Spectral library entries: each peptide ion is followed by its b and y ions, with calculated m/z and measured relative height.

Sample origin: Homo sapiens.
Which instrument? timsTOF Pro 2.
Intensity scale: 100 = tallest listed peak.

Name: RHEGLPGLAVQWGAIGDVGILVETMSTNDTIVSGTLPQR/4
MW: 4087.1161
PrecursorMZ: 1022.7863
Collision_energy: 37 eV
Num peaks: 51
294.1673 25 b2
400.2303 100 y3
429.2456 31 y8²⁺
430.7405 21 b8²⁺
466.2591 28 b9²⁺
513.3143 39 y4
579.8226 47 b11²⁺
593.3154 32 b5
614.3621 19 y5
671.3835 32 y6
672.8622 38 b12²⁺
690.3682 24 b6
701.3702 40 y13²⁺
701.3729 34 b13²⁺
736.8915 31 b14²⁺
747.3896 11 b7
758.4155 60 y7
793.4335 23 b15²⁺
810.4065 26 y15²⁺
821.9443 33 b16²⁺
857.4839 47 y8
860.4737 11 b8
860.9304 34 y16²⁺
879.4577 23 b17²⁺
925.4517 25 y17²⁺
928.9919 19 b18²⁺
931.5108 22 b9
957.5027 22 b19²⁺
970.5680 19 y9
974.9858 18 y18²⁺
1014.0447 27 b20²⁺
1030.5792 17 b10
1031.5278 32 y19²⁺
1070.5868 14 b21²⁺
1071.6157 10 y10
1120.1210 21 b22²⁺
1158.6378 13 b11
1166.1149 18 y22²⁺
1184.6422 15 b23²⁺
1186.6426 26 y11
1235.1660 18 b24²⁺
1252.1390 22 y24²⁺
1300.6855 25 y12
1300.6863 14 b25²⁺
1308.6812 16 y25²⁺
1344.1997 29 y26²⁺
1344.2023 13 b26²⁺
1372.7103 28 y27²⁺
1401.7333 10 y13
1465.7500 20 y28²⁺
1509.2611 43 b29²⁺

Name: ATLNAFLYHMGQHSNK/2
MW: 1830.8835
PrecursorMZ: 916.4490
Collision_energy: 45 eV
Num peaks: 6
670.3267 100 y6
801.3672 45 y7
938.4261 9 y8
1101.4894 56 y9
1162.5714 32 b10
1361.6420 37 y11

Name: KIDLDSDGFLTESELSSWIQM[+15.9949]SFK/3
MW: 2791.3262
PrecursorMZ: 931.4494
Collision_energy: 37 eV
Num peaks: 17
528.2487 43 y4
552.7822 100 b10²⁺
603.3061 69 b11²⁺
656.3073 51 y5
769.3913 73 y6
787.3832 40 b7
794.3716 78 y13²⁺
832.4067 93 b15²⁺
875.9227 73 b16²⁺
901.4375 8 y15²⁺
955.4706 73 y7
991.4731 31 b9
1042.5027 82 y8
1104.5571 57 b10
1129.5347 8 y9
1242.6188 62 y10
1421.6794 37 b13

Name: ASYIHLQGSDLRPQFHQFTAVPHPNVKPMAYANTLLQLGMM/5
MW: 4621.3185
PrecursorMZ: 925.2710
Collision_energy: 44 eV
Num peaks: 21
281.0988 46 y2
322.1397 49 b3
338.1203 42 y3
407.2163 50 b7²⁺
435.2238 44 b4
451.2043 82 y4
536.7565 95 b10²⁺
572.2827 54 b5
579.2629 75 y5
685.3668 100 b6
692.3470 41 y6
813.4254 67 b7
857.4390 45 b15²⁺
890.9615 41 y16²⁺
925.9684 41 b16²⁺
996.5094 6 y18²⁺
1063.5320 54 b18²⁺
1072.5059 47 b10
1199.1085 51 b21²⁺
1438.7438 26 b13
1535.2939 39 b27²⁺